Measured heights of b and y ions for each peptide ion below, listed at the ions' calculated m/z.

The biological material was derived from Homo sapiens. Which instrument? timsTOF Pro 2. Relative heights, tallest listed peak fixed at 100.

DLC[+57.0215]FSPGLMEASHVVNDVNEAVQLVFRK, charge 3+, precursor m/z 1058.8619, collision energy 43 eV
1. (389.149, 56) b3
2. (445.285, 35) y7^2
3. (536.217, 14) b4
4. (623.249, 75) b5
5. (1143.089, 39) y20^2
6. (1228.142, 7) y22^2
7. (1276.668, 35) y23^2
8. (1320.184, 100) y24^2
9. (1393.718, 14) y25^2
10. (1473.734, 15) y26^2
11. (1630.891, 14) y14

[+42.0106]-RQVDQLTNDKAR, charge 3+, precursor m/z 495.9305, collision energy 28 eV
1. (302.164, 79) y5^2
2. (374.251, 100) y3
3. (391.711, 36) b6^2
4. (409.230, 13) y7^2
5. (489.278, 46) y4
6. (541.273, 70) b4
7. (603.321, 26) y5
8. (704.369, 49) y6

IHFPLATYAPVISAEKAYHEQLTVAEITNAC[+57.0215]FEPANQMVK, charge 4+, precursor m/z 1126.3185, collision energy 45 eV
1. (398.219, 93) b3
2. (619.323, 57) y5
3. (647.800, 43) y11^2
4. (662.377, 62) b12^2
5. (787.413, 18) y7
6. (916.456, 25) y8
7. (1063.524, 71) y9
8. (1240.652, 100) b22^2
9. (1294.592, 73) y11
10. (1497.292, 75) b27^2
11. (1509.682, 77) y13
12. (1590.260, 21) y28^2

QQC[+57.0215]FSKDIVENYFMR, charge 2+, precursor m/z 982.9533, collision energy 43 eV
1. (257.124, 100) b2
2. (417.155, 82) b3
3. (564.224, 44) b4
4. (779.350, 88) b6
5. (859.377, 42) y6
6. (894.377, 24) b7
7. (958.445, 76) y7
8. (1007.461, 44) b8
9. (1186.556, 40) y9
10. (1235.573, 60) b10
11. (1401.683, 78) y11

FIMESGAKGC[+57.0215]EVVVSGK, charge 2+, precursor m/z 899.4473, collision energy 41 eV
1. (261.160, 63) b2
2. (291.166, 69) y3
3. (390.235, 60) y4
4. (392.200, 94) b3
5. (489.303, 21) y5
6. (521.243, 54) b4
7. (588.372, 56) y6
8. (665.296, 48) b6
9. (717.414, 100) y7
10. (736.333, 27) b7
11. (921.450, 52) b9
12. (934.466, 92) y9
13. (1062.561, 100) y10
14. (1133.598, 48) y11
15. (1190.620, 85) y12
16. (1210.523, 19) b11
17. (1277.652, 40) y13
18. (1309.592, 25) b12
19. (1406.694, 21) y14
20. (1408.660, 65) b13
21. (1507.728, 65) b14

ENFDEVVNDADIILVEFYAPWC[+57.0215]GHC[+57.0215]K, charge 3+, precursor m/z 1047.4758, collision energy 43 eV
1. (244.093, 59) b2
2. (307.143, 55) y2
3. (501.224, 49) y4
4. (506.188, 26) b4
5. (508.215, 30) y8^2
6. (635.231, 65) b5
7. (661.254, 49) y5
8. (727.803, 27) y11^2
9. (734.299, 100) b6
10. (833.368, 14) b7
11. (847.334, 32) y6
12. (944.387, 31) y7
13. (947.411, 14) b8
14. (1015.424, 39) y8
15. (1039.995, 67) y17^2
16. (1097.508, 15) y18^2
17. (1154.530, 27) y19^2
18. (1178.487, 14) y9
19. (1204.064, 71) y20^2
20. (1248.501, 14) b11
21. (1253.598, 49) y21^2
22. (1318.120, 55) y22^2
23. (1325.555, 85) y10
24. (1361.586, 43) b12
25. (1375.633, 12) y23^2
26. (1449.167, 27) y24^2
27. (1454.598, 44) y11
28. (1474.670, 38) b13
29. (1553.666, 38) y12

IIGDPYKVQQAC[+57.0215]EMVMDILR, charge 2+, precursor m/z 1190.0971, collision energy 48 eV
1. (401.287, 83) y3
2. (516.314, 100) y4
3. (647.354, 21) y5
4. (659.340, 23) b6
5. (787.435, 11) b7
6. (886.503, 14) b8
7. (1142.620, 11) b10

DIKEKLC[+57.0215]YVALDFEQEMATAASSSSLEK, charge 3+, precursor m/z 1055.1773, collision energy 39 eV
1. (276.155, 40) y2
2. (357.213, 40) b3
3. (444.236, 12) b7^2
4. (476.271, 25) y4
5. (525.768, 35) b8^2
6. (563.304, 37) y5
7. (575.302, 22) b9^2
8. (591.787, 55) y12^2
9. (610.821, 11) b10^2
10. (614.351, 10) b5
11. (650.336, 45) y6
12. (667.363, 52) b11^2
13. (720.338, 64) y14^2
14. (724.876, 63) b12^2
15. (727.435, 69) b6
16. (737.368, 53) y7
17. (798.411, 39) b13^2
18. (808.405, 48) y8
19. (862.932, 51) b14^2
20. (879.442, 31) y9
21. (887.466, 12) b7
22. (915.907, 37) y17^2
23. (926.961, 81) b15^2
24. (980.490, 64) y10
25. (991.482, 57) b16^2
26. (1050.529, 46) b8
27. (1051.527, 42) y11
28. (1057.003, 77) b17^2
29. (1057.502, 51) y20^2
30. (1092.521, 67) b18^2
31. (1143.045, 40) b19^2
32. (1149.597, 21) b9
33. (1178.564, 100) b20^2
34. (1182.567, 58) y12
35. (1214.082, 50) b21^2
36. (1219.049, 39) y22^2
37. (1220.634, 40) b10
38. (1257.598, 26) b22^2
39. (1311.610, 11) y13
40. (1333.718, 47) b11
41. (1344.630, 10) b24^2
42. (1388.146, 10) b25^2
43. (1439.668, 10) y14
44. (1509.210, 11) b27^2

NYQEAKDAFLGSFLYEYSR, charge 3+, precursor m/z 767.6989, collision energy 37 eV
1. (262.151, 14) y2
2. (278.114, 59) b2
3. (406.172, 75) b3
4. (425.190, 66) b7^2
5. (425.214, 84) y3
6. (460.709, 31) b8^2
7. (532.756, 14) y8^2
8. (534.243, 100) b9^2
9. (535.215, 71) b4
10. (554.257, 62) y4
11. (606.252, 46) b5
12. (617.809, 29) y10^2
13. (619.296, 30) b11^2
14. (717.320, 100) y5
15. (830.404, 66) y6
16. (848.422, 83) y14^2
17. (849.374, 14) b7
18. (920.411, 14) b8
19. (948.462, 66) y16^2
20. (977.473, 45) y7
21. (1012.492, 32) y17^2
22. (1064.505, 56) y8
23. (1067.479, 65) b9
24. (1121.526, 65) y9
25. (1180.563, 14) b10
26. (1234.610, 14) y10
27. (1237.585, 27) b11
28. (1324.617, 34) b12

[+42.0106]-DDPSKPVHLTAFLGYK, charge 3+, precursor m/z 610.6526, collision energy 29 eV
1. (480.282, 98) y4
2. (623.353, 41) y11^2
3. (627.350, 95) y5
4. (698.387, 82) y6
5. (730.917, 54) y13^2
6. (799.435, 27) y7
7. (912.519, 100) y8
8. (918.432, 46) b8
9. (1245.699, 50) y11